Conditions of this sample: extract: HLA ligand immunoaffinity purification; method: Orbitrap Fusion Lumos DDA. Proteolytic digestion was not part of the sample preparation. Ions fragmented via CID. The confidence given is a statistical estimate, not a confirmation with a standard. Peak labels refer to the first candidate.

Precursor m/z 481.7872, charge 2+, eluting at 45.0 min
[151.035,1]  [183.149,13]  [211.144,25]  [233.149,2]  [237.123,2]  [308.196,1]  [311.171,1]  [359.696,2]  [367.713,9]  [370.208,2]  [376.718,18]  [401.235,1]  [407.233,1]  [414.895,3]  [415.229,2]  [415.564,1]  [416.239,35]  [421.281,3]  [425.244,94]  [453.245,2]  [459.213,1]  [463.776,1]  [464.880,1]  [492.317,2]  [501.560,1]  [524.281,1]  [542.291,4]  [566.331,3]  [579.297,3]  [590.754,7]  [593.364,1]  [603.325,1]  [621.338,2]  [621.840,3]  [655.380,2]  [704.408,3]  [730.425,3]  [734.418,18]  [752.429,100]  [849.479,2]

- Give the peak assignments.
  - y2, 233.149
- y3, 370.208
- y5, 542.291
- y6, 655.380
- y7, 752.429
- y7++, 376.718
- y8, 849.479
- y8++, 425.244
- b2, 211.144
- b3, 308.196
- b4, 421.281
- b5, 492.317
- b6, 593.364
- b7, 730.425
- b8++, 416.239
- y4-H2O, 453.245
- y5-H2O, 524.281
- y7-H2O, 734.418
- y7-H2O++, 367.713
- b8-H2O++, 407.233
- a2, 183.149
- internal PLATHT, 621.338

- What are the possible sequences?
  IPPLATHTI [high, 99%]

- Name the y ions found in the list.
  y2, y3, y5, y6, y7 and y8.

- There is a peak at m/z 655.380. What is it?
  mz=655.380; ion=y6; description=the last 6 residues (LATHTI), charge 1+

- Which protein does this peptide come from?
  Membrane cofactor protein (CD46, P15529), residues 71 to 79.